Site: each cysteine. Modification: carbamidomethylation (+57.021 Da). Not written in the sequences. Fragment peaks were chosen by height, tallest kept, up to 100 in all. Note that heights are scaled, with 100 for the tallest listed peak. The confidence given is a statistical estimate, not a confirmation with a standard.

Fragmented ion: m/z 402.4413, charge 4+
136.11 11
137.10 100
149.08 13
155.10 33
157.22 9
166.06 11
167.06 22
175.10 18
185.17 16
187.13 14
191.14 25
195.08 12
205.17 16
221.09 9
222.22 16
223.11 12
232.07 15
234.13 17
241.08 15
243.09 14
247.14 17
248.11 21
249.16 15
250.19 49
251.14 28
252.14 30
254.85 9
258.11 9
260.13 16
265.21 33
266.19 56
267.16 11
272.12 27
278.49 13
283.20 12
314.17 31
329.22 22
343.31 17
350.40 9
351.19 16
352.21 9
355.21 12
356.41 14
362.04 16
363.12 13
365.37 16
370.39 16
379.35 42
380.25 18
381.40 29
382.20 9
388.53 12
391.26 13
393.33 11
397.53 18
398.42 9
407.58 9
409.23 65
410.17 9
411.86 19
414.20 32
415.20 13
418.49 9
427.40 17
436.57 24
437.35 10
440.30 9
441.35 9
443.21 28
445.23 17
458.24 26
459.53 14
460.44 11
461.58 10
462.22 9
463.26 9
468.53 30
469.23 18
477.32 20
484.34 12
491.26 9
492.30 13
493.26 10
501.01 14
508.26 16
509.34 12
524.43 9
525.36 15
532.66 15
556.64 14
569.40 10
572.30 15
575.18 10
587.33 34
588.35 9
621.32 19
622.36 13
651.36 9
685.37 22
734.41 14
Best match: R(+10.01)M(+15.99)EELHNQEMQK(+8.01)
Est. probability: 99%
Next best: -
PTMs: a heavy SILAC label on R1, oxidation on M2 and a heavy SILAC label on K12 | Elemental formula: C51[13C]12H105N15[15N]6O23S2 | Calculated mass: 1605.7358 Da | Precursor mass error: +0.2 ppm | Matched intensity: 23% | Backbone bonds with an ion: 9 of 11 | Protein: Splicing factor, proline- and glutamine-rich (SFPQ, P23246) | Order not shown by the fragments: R1-M2, Q8-E9
Peak identities:
y1: 155.10
y2: 283.20
y3: 414.20
y6²⁺: 393.33
b2: 314.17
b3: 443.21
b4: 572.30
b5: 685.37
b6²⁺: 411.86
b7²⁺: 468.53
y1-H2O: 137.10
y2-H2O: 265.21
y2-NH3: 266.19

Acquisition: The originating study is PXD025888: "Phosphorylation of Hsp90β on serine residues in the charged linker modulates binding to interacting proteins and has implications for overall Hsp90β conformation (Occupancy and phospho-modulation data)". Origin (species): Homo sapiens. The measurements were made on Orbitrap Fusion. Fragment tolerance: 0.5 m/z.